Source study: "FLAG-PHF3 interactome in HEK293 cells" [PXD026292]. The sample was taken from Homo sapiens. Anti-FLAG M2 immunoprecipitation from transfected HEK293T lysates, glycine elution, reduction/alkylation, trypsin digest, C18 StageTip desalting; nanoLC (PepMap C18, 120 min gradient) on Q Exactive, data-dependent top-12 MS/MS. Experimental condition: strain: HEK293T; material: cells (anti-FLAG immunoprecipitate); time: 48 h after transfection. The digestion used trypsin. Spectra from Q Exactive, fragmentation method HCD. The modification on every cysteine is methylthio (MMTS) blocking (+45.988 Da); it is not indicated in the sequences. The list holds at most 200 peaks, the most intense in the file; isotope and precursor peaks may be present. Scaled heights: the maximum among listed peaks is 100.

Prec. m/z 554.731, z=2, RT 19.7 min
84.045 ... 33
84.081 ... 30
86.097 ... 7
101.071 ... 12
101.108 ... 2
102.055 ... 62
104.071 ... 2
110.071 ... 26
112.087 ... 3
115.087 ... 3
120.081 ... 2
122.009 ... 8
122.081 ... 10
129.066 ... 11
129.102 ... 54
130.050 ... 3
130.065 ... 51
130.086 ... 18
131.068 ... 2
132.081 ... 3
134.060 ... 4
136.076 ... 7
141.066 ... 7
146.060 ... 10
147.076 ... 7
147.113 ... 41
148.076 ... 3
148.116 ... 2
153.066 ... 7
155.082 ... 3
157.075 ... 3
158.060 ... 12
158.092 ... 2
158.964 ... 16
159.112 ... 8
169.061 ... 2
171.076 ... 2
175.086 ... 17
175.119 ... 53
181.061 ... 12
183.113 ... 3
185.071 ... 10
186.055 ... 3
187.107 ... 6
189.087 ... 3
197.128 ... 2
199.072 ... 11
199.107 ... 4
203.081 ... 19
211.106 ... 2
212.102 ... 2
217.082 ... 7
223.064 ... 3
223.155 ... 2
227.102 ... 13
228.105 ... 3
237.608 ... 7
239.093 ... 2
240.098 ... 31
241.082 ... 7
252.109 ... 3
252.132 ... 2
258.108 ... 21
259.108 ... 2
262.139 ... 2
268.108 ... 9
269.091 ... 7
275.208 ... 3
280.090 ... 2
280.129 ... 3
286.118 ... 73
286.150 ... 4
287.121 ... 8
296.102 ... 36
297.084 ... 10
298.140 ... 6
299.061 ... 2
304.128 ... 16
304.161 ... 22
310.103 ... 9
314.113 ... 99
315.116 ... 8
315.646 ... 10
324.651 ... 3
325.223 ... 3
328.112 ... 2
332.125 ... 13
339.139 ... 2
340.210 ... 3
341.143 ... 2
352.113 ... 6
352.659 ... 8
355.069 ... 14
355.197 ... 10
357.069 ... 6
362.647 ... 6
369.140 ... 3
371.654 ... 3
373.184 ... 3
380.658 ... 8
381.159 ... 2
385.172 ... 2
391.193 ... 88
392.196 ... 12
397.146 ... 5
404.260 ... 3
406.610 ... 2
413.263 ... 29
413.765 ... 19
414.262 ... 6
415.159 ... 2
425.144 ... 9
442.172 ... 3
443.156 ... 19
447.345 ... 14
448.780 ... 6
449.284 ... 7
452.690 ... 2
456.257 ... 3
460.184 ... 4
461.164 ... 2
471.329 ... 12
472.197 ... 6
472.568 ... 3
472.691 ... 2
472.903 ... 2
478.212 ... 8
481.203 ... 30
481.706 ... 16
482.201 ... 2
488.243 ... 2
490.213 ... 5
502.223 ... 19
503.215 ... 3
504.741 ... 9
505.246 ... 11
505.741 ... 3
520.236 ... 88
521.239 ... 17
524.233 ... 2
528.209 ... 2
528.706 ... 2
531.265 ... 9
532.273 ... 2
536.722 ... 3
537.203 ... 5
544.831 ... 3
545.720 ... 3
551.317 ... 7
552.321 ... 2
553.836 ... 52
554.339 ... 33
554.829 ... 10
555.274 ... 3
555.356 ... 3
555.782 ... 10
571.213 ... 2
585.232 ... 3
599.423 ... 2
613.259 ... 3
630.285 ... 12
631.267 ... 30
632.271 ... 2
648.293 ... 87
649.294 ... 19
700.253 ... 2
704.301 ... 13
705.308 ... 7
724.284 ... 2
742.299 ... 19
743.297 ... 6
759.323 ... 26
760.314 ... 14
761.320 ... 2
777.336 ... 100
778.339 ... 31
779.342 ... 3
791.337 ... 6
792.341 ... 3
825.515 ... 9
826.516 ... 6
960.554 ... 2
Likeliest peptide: EW(ox)EQESER
Reliability: 90%
Alternatives: none found
Explained intensity: 49%
Bonds covered: 7 of 7
Source protein: PHD finger protein 3 (PHF3, Q92576)
Protein positions: 1938-1945
Taxon: Homo sapiens
Measured neutral mass: 1107.447 Da
Order taken from the database: none
Ion assignments: 175.119 = y1, 304.161 = y2, 391.193 = y3, 520.236 = y4, 648.293 = y5, 324.651 = y5++, 777.336 = y6, 490.213 = y7++, 332.125 = b2, 461.164 = b3, 158.092 = y1-NH3, 286.150 = y2-H2O, 373.184 = y3-H2O, 502.223 = y4-H2O, 252.109 = y4-NH3++, 630.285 = y5-H2O, 631.267 = y5-NH3, 315.646 = y5-H2O++, 759.323 = y6-H2O, 760.314 = y6-NH3, 380.658 = y6-NH3++, 481.203 = y7-H2O++, 314.113 = b2-H2O, 443.156 = b3-H2O, 571.213 = b4-H2O, 700.253 = b5-H2O, 102.055 = a1, 304.128 = a2, 545.720 = precursor-H2O++, 189.087 = internal ES-CO, 199.072 = internal ES-H2O, 217.082 = internal ES, 240.098 = internal EQ-H2O, 258.108 = internal EQ, 442.172 = internal W(ox)EQ-H2O, 460.184 = internal W(ox)EQ, 84.045 = imm. E-H2O, 101.071 = imm. Q, 112.087 = imm. R-NH3, 315.116 = b2-H2O iso1, 381.159 = y6-NH3++ iso1, 392.196 = y3 iso1, 481.706 = y7-H2O++ iso1, 521.239 = y4 iso1, 632.271 = y5-NH3 iso1, 649.294 = y5 iso1, 761.320 = y6-NH3 iso1, 778.339 = y6 iso1, 779.342 = y6 iso2